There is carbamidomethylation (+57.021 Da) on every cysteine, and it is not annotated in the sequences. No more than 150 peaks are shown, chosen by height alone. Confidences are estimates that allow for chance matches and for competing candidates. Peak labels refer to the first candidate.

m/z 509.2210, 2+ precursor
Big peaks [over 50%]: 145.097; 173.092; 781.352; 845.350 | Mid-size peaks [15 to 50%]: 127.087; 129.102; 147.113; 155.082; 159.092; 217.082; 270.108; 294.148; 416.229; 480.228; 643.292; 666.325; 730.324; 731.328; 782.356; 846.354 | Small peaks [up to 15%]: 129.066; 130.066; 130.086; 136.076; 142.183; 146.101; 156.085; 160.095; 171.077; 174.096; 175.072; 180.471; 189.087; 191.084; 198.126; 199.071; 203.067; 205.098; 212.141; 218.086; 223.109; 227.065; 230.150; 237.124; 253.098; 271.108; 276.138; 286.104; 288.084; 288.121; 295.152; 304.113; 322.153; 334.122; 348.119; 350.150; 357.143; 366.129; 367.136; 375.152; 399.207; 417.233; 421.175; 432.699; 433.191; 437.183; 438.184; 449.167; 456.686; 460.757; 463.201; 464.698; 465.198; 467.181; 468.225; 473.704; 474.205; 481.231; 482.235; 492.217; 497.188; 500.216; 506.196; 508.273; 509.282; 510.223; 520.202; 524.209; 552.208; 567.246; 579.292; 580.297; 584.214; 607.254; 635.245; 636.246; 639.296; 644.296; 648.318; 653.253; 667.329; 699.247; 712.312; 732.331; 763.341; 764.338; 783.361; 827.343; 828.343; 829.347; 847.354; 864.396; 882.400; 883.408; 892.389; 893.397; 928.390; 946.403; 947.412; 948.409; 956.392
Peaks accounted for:
y1-18: 129.102
y1-17: 130.086
immonium Y: 136.076
a2: 145.097
a2 iso1: 146.101
y1: 147.113
b2-18: 155.082
b2-18 iso1: 156.085
immonium W: 159.092
immonium W iso1: 160.095
b2: 173.092
b2 iso1: 174.096
DS-28 internal: 175.072
TD-28 internal: 189.087
TD-18 internal: 199.071
DS internal: 203.067
TD internal: 217.082
TD internal iso1: 218.086
y2-64: 230.150
b3-18: 270.108
b3-18 iso1: 271.108
y2-18: 276.138
TDS-18 internal: 286.104
b3: 288.121
y2: 294.148
y2 iso1: 295.152
TDS internal: 304.113
y4^2: 322.153
WM[Oxidation] internal: 334.122
DSY-18 internal: 348.119
YW internal: 350.150
b4-18: 357.143
DSY internal: 366.129
DSY internal iso1: 367.136
b4: 375.152
y3-64: 416.229
y3-64 iso1: 417.233
SYW internal: 437.183
SYW internal iso1: 438.184
y3-17: 463.201
y7-18^2: 464.698
y7-18^2 iso1: 465.198
TDSY internal: 467.181
y7^2: 473.704
y7^2 iso1: 474.205
y3: 480.228
y3 iso1: 481.231
y3 iso2: 482.235
YWM[Oxidation] internal: 497.188
prec-18^2: 500.216
b5-18: 520.202
DSYW internal: 552.208
y4-64: 579.292
y4-64 iso1: 580.297
SYWM[Oxidation] internal: 584.214
y4: 643.292
y4 iso1: 644.296
y5-64: 666.325
y5-64 iso1: 667.329
y5-18: 712.312
y5: 730.324
y5 iso1: 731.328
y5 iso2: 732.331
y6-64: 781.352
y6-64 iso1: 782.356
y6-64 iso2: 783.361
y6-18: 827.343
y6-18 iso1: 828.343
y6-18 iso2: 829.347
y6: 845.350
y6 iso1: 846.354
y6 iso2: 847.354
y7-64: 882.400
y7-64 iso1: 883.408
y7-18: 928.390
y7: 946.403
y7 iso1: 947.412
y7 iso2: 948.409
Putative peptide: ATDSYWM[Oxidation]K [0.99]
Mods: oxidation on M7 | Formula: C45H64N10O15S | Mass error: +0.1 ppm | Matched intensity: 87% | Cleavages seen: 7 of 7 | Protein match: Apolipoprotein M (LOC127358085, A0A8P4G5L4) | Species: Dicentrarchus labrax | Precursor neutral mass: 1016.427 Da | Order taken from the database: none

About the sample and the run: The sample was taken from Dicentrarchus labrax. Sample conditions: material: blood serum. Cleaved with trypsin. The mass spectrometer was Orbitrap Exploris 480.